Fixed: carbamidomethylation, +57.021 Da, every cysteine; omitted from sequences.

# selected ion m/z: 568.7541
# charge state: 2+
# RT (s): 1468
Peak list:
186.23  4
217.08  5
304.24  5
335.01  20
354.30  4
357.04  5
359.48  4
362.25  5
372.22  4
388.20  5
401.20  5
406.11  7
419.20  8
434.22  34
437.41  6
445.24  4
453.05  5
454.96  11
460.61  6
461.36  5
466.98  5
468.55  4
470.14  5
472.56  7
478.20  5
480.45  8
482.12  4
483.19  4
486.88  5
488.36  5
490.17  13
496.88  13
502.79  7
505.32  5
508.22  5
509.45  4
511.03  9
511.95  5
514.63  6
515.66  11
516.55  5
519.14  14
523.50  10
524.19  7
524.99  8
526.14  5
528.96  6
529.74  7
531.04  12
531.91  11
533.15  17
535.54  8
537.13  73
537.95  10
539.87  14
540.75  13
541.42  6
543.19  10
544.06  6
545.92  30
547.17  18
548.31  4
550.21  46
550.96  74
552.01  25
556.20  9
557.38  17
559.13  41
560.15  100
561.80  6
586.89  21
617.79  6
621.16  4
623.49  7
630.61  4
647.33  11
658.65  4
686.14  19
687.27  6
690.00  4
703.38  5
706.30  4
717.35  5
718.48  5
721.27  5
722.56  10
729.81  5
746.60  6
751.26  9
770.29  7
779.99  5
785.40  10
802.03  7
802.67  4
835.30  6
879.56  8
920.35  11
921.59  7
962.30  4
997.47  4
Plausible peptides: {"DTSDANVVCR": "99%"}
Modified residues: only the fixed ones
Molecular formula: C43H73N15O19S
Monoisotopic mass: 1135.4928 Da
Error: +0.8 ppm
Intensity explained: 23%
Source protein: Scavenger receptor cysteine-rich domain-containing protein DMBT1 (DMBT1, Q9UGM3)
Neutral mass: 1135.494 Da
Termini: one end was not made by the enzyme
Order not shown by the fragments: D1-T2, S3-D4
Fragment annotation:
y2 +CR: 335.01
y3 +V: 434.22
y4 +V: 533.15
y5 +N: 647.33
y8 +SDA: 920.35
b2 +DT: 217.08
b4 +SD: 419.20
b5 +A: 490.17
b7 +NV: 703.38
b9 +VC: 962.30
b7-NH3: 686.14
p-H2O++: 560.15
b7-NH3 iso1: 687.27

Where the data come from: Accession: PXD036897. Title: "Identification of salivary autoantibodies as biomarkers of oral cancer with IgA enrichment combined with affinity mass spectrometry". The origin of the sample is Homo sapiens. The study looks for salivary IgA autoantibodies that could serve as biomarkers of oral cavity squamous cell carcinoma. Pooled saliva IgA from healthy people, early-stage patients and late-stage patients was purified on peptide M beads and used to immunoprecipitate antigens from mixed OSCC cell-line lysates. Each pull-down was run on SDS-PAGE, and each lane was cut into 10 fractions for LC-MS/MS and spectral counting. Digestion: trypsin. Fragment spectra were generated by CID and measured on LTQ Orbitrap XL. Fragment m/z values are accurate only to about 0.5.